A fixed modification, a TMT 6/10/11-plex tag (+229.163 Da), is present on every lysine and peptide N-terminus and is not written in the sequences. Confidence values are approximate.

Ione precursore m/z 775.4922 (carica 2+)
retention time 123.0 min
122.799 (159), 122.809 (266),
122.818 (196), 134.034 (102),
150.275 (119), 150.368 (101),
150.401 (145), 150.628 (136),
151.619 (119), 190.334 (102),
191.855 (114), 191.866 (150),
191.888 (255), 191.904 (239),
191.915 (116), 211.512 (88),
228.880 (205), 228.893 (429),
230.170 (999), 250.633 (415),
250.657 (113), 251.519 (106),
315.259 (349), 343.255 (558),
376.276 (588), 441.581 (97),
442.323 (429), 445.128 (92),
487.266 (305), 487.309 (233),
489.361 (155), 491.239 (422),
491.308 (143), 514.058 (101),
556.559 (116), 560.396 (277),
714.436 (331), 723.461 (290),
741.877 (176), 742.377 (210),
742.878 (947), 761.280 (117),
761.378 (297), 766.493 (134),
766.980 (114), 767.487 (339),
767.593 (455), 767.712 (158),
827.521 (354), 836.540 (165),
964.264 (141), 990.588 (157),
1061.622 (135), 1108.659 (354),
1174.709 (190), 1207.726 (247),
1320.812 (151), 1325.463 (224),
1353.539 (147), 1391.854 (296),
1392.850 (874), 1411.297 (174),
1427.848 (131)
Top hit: IVGNTIYALK - 99%
Mods: only the fixed ones
Chemical formula: C67[13C]8H126N14[15N]2O18
Theoretical neutral mass: 1548.9645 Da
Explained intensity: 37%
Bonds covered: 7 of 9
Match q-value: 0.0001
Precursor neutral mass: 1548.970 Da
Order not shown by the fragments: G3-T5
Ion assignments:
  230.170 intact tag
  376.276 y1
  343.255 b1
  442.323 b2
  827.521 b6
  1108.659 y8
  315.259 a1
  714.436 b5
  723.461 y4
  560.396 y3
  1207.726 y9
  1174.709 b9
  836.540 y5
  990.588 b7
  489.361 y2
  1061.622 b8
  766.493 precursor-H2O^2+
  766.980 precursor-NH3^2+

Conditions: Source species: Lacticaseibacillus rhamnosus. Sample details: strain: BS-Pro-8 (KCTC 15876BP); material: bacterial vesicles (extracellular vesicles and cell-derived vesicles, pooled); method: TMT 6-plex, nano-LC C18, Orbitrap Exploris 480; tmt channels: extracellular vesicles and cell-derived vesicles. Proteins were proteolysed with trypsin. How were the ions fragmented? By HCD.